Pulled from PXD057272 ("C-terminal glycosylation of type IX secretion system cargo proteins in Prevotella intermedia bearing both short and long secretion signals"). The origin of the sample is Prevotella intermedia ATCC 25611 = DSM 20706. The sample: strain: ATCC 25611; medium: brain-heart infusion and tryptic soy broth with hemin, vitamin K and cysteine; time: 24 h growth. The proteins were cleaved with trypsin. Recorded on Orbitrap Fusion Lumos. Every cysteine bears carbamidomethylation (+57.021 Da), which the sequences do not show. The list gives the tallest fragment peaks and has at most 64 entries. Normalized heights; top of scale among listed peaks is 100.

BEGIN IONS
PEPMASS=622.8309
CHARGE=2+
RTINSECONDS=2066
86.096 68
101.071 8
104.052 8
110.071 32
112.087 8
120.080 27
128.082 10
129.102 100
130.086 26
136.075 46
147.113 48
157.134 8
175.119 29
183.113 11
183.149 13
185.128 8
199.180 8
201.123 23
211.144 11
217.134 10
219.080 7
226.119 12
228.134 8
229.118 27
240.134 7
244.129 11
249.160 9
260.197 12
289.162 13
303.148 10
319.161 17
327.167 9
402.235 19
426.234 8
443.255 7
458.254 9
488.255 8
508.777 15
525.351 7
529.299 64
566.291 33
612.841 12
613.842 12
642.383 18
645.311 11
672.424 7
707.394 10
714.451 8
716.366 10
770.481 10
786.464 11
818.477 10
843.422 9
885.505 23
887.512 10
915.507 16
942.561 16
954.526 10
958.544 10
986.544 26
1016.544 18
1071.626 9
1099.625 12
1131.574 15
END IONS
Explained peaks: {"147.113": "y1", "319.161": "y3", "529.299": "y5", "642.383": "y6", "770.481": "y7", "885.505": "y8", "443.255": "y8^2", "1016.544": "y9", "508.777": "y9^2", "1131.574": "y10", "566.291": "y10^2", "229.118": "b2", "716.366": "b6", "129.102": "y1-H2O", "130.086": "y1-NH3", "244.129": "y2-H2O", "201.123": "a2", "488.255": "int. MDKL", "86.096": "Imm-L/I", "104.052": "Imm-M"}
Call: IDMDKLPIGDK
ID confidence: very high
Calculated mass: 1243.6482 Da
Mass error: -0.8 ppm
Share of listed intensity explained: 50%
Bond coverage: 8 of 10
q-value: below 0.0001
From protein: Phosphoribosylformylglycinamidine synthase (purL, A0A2G8IAN7)
Protein positions: 478-488
Order taken from the database: P7-I8, G9-D10